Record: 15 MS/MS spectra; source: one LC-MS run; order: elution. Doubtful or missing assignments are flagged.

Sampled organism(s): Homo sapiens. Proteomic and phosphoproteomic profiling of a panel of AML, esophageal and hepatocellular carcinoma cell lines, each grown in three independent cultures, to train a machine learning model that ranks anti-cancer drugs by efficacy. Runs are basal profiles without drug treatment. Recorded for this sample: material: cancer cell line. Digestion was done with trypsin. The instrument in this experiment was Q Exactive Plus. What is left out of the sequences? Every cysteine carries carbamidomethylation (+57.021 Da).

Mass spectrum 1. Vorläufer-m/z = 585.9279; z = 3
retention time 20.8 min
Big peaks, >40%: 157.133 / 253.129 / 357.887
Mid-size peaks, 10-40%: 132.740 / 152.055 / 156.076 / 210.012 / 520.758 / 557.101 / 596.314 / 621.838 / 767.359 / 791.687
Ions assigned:
m/z 156.076: y1
m/z 157.133: a2
m/z 253.129: y2
m/z 596.314: y5
Candidates:
1) ALQHTES[+79.9663]PSETNKPH	30%
2) ALQHTESPS[+79.9663]ETNKPH	25%
3) other	45%

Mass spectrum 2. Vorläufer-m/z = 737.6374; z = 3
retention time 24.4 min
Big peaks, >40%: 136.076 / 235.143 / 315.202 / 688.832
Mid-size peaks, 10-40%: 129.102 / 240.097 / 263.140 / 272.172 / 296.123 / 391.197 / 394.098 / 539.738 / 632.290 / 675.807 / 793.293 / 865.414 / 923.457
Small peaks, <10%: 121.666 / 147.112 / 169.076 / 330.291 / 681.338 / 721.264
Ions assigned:
m/z 129.102: y1-H2O
m/z 136.076: immonium Y
m/z 147.112: y1
m/z 235.143: a2
m/z 263.140: b2
m/z 315.202: y3
m/z 391.197: b3
m/z 632.290: y13-H3PO4 2+
m/z 675.807: y14-H3PO4 2+
m/z 681.338: y6
m/z 865.414: y8
Candidates:
1) YVQEQDSGQSGS[+79.9663]PSHNDPAK	65%
2) YVQEQDSGQS[+79.9663]GSPSHNDPAK	20%
3) other	15%

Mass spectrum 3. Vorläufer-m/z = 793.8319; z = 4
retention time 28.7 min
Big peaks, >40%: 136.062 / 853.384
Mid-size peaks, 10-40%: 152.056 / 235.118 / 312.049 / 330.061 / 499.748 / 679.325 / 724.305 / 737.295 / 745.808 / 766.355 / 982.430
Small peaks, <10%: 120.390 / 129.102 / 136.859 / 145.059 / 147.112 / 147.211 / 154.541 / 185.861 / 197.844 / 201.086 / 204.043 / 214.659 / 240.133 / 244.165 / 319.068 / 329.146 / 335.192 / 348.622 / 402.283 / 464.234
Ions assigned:
m/z 129.102: y1-H2O
m/z 145.059: b2
m/z 147.112: y1
m/z 240.133: b3-H2O
m/z 335.192: y3
m/z 464.234: y4
m/z 679.325: y6
m/z 766.355: y7
m/z 853.384: y8
m/z 982.430: y9
Candidates:
1) GSLT[+79.9663]PHPAACDKDGQTDSAAEESSSQETSK with an M+1 precursor	50%
2) GSLTPHPAACDKDGQTDS[+79.9663]AAEESSSQETSK with an M+1 precursor	25%
3) GSLTPHPAACDKDGQT[+79.9663]DSAAEESSSQETSK with an M+1 precursor	10%
4) GS[+79.9663]LTPHPAACDKDGQTDSAAEESSSQETSK with an M+1 precursor	5%

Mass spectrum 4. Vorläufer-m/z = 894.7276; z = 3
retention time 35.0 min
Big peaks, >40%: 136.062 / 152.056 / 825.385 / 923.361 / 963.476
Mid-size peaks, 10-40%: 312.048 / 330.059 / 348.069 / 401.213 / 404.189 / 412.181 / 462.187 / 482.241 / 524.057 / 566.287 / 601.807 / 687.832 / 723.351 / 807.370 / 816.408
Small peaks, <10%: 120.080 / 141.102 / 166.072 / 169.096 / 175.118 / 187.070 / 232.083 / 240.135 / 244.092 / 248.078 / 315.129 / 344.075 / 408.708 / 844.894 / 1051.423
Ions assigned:
m/z 120.080: immonium F
m/z 141.102: internal-PA-CO
m/z 169.096: internal-PA
m/z 175.118: y1
m/z 187.070: internal-DA
m/z 240.135: internal-PAA
m/z 244.092: internal-AGD
m/z 315.129: internal-AAGD
m/z 401.213: y3
m/z 408.708: b9 2+
m/z 412.181: internal-PAAGD
m/z 462.187: y9 2+
m/z 482.241: b10 2+
m/z 566.287: b12 2+
m/z 601.807: b13 2+
m/z 687.832: b15 2+
m/z 723.351: b16 2+
m/z 807.370: b18-H2O 2+
m/z 816.408: b9
m/z 825.385: y9-H3PO4
m/z 844.894: b19 2+
m/z 923.361: y9
m/z 963.476: b10
m/z 1051.423: y11
Candidates:
1) ATIHGHAGAFPAAGDAGEGAPGGGSS[+79.9663]PER	75%
2) ATIHGHAGAFPAAGDAGEGAPGGGS[+79.9663]SPER	10%

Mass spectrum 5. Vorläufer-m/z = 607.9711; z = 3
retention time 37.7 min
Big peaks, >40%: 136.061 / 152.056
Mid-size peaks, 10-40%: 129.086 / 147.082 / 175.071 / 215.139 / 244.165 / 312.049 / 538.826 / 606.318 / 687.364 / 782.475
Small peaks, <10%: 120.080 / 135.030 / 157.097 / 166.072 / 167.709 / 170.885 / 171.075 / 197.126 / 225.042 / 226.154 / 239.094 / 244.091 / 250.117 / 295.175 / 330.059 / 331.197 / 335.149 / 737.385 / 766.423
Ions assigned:
m/z 157.097: y3-H2O 2+
m/z 175.071: b2
m/z 226.154: y2-H2O
m/z 244.091: b3-H2O
m/z 244.165: y2
m/z 331.197: y3
m/z 538.826: y10-H3PO4 2+
m/z 737.385: y13 2+
m/z 782.475: y7
Candidates:
1) SSSSTPTS[+79.9663]PKPLLQSPK	85%
2) other	15%
Mods: phosphorylation on S8
Precursor mass error: -0.4 ppm

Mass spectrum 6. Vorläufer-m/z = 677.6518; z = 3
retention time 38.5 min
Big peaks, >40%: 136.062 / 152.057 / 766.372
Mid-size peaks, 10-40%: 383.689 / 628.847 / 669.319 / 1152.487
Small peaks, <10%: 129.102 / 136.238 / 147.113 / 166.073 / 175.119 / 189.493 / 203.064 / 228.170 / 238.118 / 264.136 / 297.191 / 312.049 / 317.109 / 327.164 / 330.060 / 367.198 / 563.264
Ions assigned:
m/z 129.102: y1-H2O
m/z 147.113: y1
m/z 203.064: internal-DS
m/z 228.170: b2
m/z 297.191: b3-H3PO4
m/z 317.109: internal-DSN
m/z 367.198: y3
m/z 383.689: y7 2+
m/z 563.264: b5
m/z 669.319: y6
m/z 766.372: y7
m/z 1152.487: b11
Candidates:
1) KVS[+79.9663]PASSVDSNIPSSQGYK	80%
2) other	20%

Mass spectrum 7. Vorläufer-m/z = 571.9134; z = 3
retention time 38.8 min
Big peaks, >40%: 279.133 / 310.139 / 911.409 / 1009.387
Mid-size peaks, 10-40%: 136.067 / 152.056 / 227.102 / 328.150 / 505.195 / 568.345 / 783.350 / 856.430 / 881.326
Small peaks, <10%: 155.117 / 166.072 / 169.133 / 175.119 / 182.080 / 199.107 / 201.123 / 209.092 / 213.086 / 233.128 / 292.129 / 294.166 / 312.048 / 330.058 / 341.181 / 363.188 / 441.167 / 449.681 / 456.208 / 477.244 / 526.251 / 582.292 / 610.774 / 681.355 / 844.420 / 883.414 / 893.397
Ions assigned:
m/z 182.080: y1
m/z 199.107: internal-PE-CO
m/z 201.123: internal-TV
m/z 209.092: internal-PE-H2O
m/z 227.102: internal-PE
m/z 279.133: y2
m/z 292.129: internal-YAG
m/z 294.166: b2
m/z 310.139: internal-PET-H2O
m/z 328.150: internal-PET
m/z 363.188: b3-H3PO4
m/z 441.167: b7 2+
m/z 456.208: b8-H3PO4 2+
m/z 505.195: b8 2+
m/z 526.251: b4-H3PO4
m/z 783.350: b7-H3PO4
m/z 881.326: b7
m/z 911.409: b8-H3PO4
m/z 1009.387: b8
Candidates:
1) RHS[+79.9663]YAGEQPETVPY	99%
Mods: phosphorylation on S3
Precursor mass error: -0.7 ppm

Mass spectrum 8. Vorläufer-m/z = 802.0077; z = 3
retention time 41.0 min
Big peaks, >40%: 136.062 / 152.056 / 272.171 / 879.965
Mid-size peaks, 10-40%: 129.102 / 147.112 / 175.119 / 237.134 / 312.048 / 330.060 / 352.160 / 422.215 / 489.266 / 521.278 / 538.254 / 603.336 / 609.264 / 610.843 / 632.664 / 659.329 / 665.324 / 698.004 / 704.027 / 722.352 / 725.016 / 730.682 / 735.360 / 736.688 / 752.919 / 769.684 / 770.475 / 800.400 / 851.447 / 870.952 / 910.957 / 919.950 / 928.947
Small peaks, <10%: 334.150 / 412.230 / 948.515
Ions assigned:
m/z 175.119: y1
m/z 272.171: y2
m/z 334.150: b3-H2O
m/z 352.160: b3
m/z 412.230: y4-H3PO4
m/z 538.254: y10-H3PO4 2+
m/z 609.264: b6
m/z 722.352: b7
Candidates:
1) VDHGAEIITQS[+79.9663]PGRS[+79.9663]SVAS[+79.9663]PR	35%
2) VDHGAEIITQS[+79.9663]PGRSS[+79.9663]VAS[+79.9663]PR	35%
3) VDHGAEIITQS[+79.9663]PGRS[+79.9663]S[+79.9663]VASPR	5%
4) other	25%

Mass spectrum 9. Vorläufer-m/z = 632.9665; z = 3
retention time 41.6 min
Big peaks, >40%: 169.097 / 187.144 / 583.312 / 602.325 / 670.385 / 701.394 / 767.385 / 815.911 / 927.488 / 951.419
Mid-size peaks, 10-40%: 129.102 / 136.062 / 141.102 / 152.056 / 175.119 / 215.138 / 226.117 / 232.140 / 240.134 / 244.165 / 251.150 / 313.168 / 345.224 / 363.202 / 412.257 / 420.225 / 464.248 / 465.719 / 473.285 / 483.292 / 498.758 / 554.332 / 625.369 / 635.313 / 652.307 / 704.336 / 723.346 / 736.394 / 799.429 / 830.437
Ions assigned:
m/z 141.102: a2
m/z 169.097: b2
m/z 175.119: y1
m/z 226.117: internal-PQ
m/z 232.140: y2
m/z 345.224: y3
m/z 363.202: b4
m/z 420.225: internal-PPPQ
m/z 464.248: y8 2+
m/z 473.285: y4
m/z 498.758: y9-H3PO4 2+
m/z 602.325: y5
m/z 635.313: internal-PPPQSQ
m/z 701.394: y6
m/z 767.385: y14-H3PO4 2+
m/z 815.911: y15-H3PO4 2+
m/z 830.437: y7
m/z 927.488: y8
Candidates:
1) PAPPPQSQS[+79.9663]PEVEQLGR	90%
2) PAPPPQS[+79.9663]QSPEVEQLGR	5%
Mods: phosphorylation on S9
Precursor mass error: -0.1 ppm

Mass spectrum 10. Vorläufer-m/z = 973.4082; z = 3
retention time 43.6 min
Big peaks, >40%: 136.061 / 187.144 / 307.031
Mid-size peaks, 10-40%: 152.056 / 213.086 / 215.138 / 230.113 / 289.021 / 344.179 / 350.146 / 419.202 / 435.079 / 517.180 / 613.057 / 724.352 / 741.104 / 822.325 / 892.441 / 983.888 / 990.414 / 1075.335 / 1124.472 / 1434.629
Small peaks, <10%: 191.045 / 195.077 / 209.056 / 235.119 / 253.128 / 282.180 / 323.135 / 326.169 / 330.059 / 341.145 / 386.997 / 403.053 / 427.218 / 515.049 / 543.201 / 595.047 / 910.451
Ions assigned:
m/z 187.144: a2
m/z 213.086: internal-PD
m/z 215.138: b2
m/z 230.113: internal-TQ
m/z 235.119: y2-H2O
m/z 253.128: y2
m/z 282.180: internal-PLA
m/z 326.169: b3-H2O
m/z 341.145: internal-QDP
m/z 344.179: b3
m/z 419.202: y4-H3PO4
m/z 427.218: b4-H2O
m/z 517.180: y4
m/z 543.201: internal-PSDQD
m/z 724.352: y7-H3PO4
m/z 822.325: y7
m/z 892.441: y9-H3PO4
m/z 983.888: y18-H3PO4 2+
m/z 990.414: y9
m/z 1124.472: y21-H3PO4 2+
m/z 1434.629: y14-H3PO4
Candidates:
1) TLETQPLAPDCCPSDQDPAPAHPS[+79.9663]PH	90%
Mods: phosphorylation on S24
Precursor mass error: -0.7 ppm

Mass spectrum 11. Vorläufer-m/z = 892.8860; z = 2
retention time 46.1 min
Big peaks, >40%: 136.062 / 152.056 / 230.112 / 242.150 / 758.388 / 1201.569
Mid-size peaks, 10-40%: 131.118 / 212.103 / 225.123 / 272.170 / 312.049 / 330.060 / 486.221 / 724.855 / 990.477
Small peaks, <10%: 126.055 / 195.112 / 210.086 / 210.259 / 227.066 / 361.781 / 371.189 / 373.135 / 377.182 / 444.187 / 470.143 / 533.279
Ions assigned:
m/z 212.103: y2-H2O
m/z 225.123: b2-NH3
m/z 230.112: y2
m/z 242.150: b2
m/z 371.189: b3
m/z 373.135: internal-QED
m/z 377.182: y3
m/z 486.221: b4
m/z 533.279: y4
m/z 758.388: y6
m/z 990.477: y8-H3PO4
m/z 1201.569: y10-H3PO4
Candidates:
1) LQEDPNYS[+79.9663]PQRFPN	99%
Mods: phosphorylation on S8
Precursor mass error: +0.4 ppm

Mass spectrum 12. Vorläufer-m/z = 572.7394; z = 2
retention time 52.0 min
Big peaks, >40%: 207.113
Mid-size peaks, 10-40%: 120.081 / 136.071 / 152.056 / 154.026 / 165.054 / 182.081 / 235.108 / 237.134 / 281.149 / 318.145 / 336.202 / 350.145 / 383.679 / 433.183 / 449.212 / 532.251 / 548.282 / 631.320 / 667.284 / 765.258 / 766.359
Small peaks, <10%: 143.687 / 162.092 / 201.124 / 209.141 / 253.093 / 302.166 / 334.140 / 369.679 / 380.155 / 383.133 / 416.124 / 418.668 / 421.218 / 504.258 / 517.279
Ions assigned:
m/z 120.081: immonium F
m/z 182.081: y1
m/z 207.113: a2
m/z 209.141: internal-HV-CO
m/z 235.108: b2
m/z 237.134: internal-HV
m/z 253.093: internal-DH
m/z 281.149: y2
m/z 318.145: b3-H3PO4
m/z 334.140: b6-H3PO4 2+
m/z 336.202: internal-HVV
m/z 350.145: internal-PDH
m/z 383.133: b6 2+
m/z 383.679: b7-H3PO4 2+
m/z 416.124: b3
m/z 449.212: internal-PDHV
m/z 517.279: y4
m/z 548.282: internal-PDHVV
m/z 667.284: b6-H3PO4
m/z 765.258: b6
m/z 766.359: b7-H3PO4
Candidates:
1) SFT[+79.9663]PDHVVY	98%
Mods: phosphorylation on T3
Precursor mass error: +0.4 ppm

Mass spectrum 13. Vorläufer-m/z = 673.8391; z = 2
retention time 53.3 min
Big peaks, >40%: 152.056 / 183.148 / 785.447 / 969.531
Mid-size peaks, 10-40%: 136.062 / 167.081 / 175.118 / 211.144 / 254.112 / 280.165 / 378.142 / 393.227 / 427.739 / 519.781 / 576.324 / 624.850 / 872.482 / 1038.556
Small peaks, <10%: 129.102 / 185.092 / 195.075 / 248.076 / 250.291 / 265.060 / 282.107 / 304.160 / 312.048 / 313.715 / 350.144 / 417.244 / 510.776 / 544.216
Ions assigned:
m/z 167.081: internal-PS-H2O
m/z 175.118: y1
m/z 183.148: a2
m/z 185.092: internal-PS
m/z 211.144: b2
m/z 280.165: b3-H3PO4
m/z 304.160: y2
m/z 350.144: a3
m/z 378.142: b3
m/z 393.227: y7 2+
m/z 417.244: y3
m/z 427.739: y8-H2O 2+
m/z 519.781: y10-H3PO4 2+
m/z 544.216: b5-H2O
m/z 576.324: y11-H3PO4 2+
m/z 624.850: prec-H3PO4 2+
m/z 785.447: y7
m/z 872.482: y8
m/z 969.531: y9
m/z 1038.556: y10-H3PO4
Candidates:
1) PIS[+79.9663]PSPSAILER	99%
Mods: phosphorylation on S3
Precursor mass error: -0.5 ppm

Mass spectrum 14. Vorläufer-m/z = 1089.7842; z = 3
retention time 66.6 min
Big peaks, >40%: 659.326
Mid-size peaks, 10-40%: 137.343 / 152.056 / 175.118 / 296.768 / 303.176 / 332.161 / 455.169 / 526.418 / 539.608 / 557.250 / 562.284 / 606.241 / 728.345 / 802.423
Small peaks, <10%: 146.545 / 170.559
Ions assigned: nothing assigned
Candidates: unassigned

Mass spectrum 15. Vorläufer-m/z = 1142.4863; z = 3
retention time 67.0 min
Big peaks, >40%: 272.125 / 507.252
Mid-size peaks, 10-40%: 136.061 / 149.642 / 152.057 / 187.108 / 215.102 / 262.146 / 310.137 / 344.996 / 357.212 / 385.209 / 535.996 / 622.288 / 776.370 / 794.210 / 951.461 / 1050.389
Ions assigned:
m/z 187.108: a2
m/z 215.102: b2
m/z 262.146: y2
m/z 272.125: b3
m/z 357.212: a4
m/z 385.209: b4
m/z 507.252: y5
m/z 622.288: y6
m/z 1050.389: y10-H3PO4
Candidates:
1) DVGLPPDSASTALSSELESSSFVDS[+79.9663]DEDGSTSR with an M+1 precursor	55%
2) other	45%